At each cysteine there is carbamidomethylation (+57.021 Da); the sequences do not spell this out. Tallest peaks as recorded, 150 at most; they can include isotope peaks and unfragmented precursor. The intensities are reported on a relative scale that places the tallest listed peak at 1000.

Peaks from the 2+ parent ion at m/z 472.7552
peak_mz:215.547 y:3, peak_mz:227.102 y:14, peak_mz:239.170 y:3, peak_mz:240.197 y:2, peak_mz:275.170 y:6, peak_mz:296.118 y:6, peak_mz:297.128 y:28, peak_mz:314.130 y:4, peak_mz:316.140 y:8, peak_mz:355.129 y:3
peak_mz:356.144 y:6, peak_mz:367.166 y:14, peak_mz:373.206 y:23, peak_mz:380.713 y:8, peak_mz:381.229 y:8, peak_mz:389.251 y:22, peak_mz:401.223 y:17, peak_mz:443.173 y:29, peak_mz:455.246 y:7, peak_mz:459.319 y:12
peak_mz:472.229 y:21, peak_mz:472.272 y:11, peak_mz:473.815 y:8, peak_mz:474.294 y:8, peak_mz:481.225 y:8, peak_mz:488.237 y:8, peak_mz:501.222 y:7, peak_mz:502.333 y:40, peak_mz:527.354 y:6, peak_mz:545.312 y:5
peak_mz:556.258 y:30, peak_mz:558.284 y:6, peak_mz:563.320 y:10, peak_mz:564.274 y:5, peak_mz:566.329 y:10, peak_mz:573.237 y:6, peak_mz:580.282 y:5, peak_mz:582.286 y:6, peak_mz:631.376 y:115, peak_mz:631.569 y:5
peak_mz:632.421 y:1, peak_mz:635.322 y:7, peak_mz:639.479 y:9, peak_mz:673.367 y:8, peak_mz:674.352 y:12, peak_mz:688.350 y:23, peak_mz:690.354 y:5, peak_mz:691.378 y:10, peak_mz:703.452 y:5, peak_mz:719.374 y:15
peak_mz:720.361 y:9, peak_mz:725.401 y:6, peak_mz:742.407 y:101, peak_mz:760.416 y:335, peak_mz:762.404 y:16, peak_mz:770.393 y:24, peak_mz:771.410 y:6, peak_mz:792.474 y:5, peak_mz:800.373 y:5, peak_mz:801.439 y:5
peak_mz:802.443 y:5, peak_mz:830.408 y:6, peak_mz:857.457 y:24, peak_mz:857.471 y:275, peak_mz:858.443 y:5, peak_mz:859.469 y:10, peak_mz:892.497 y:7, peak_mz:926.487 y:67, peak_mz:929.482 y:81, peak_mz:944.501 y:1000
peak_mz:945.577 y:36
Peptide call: SPEEIK[+86.0368]R [0.90]
Modified residues: hydroxyisobutyrylation on K6 | Chemical formula: C40H69N11O15 | Calculated monoisotopic mass: 943.4975 Da | Precursor error: -1.7 ppm | Matched intensity: 75% | Cleavages seen: 6 of 6 | Source protein: 3-mercaptopyruvate sulfurtransferase (Mpst, Q99J99) | Residues whose order the peaks leave open: none
Peak annotations:
m/z 227.102: internal-PE
m/z 296.118: b3-H2O
m/z 314.130: b3
m/z 356.144: internal-PEE
m/z 380.713: y5^2+
m/z 389.251: y2
m/z 443.173: b4
m/z 502.333: y3
m/z 556.258: b5
m/z 631.376: y4
m/z 742.407: y5-H2O
m/z 760.416: y5
m/z 770.393: b6
m/z 857.471: y6
m/z 944.501: prec

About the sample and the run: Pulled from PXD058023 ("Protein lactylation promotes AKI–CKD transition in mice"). Species of origin: Mus musculus. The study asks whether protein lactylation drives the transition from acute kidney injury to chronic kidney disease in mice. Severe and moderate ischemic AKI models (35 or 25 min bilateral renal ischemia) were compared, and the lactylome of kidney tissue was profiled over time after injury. Conditions of this sample: material: kidney. Digestion protease: trypsin. Mass spectrometer: timsTOF Pro. Fragment peaks have been charge-reduced to 1+ wherever their charge could be determined.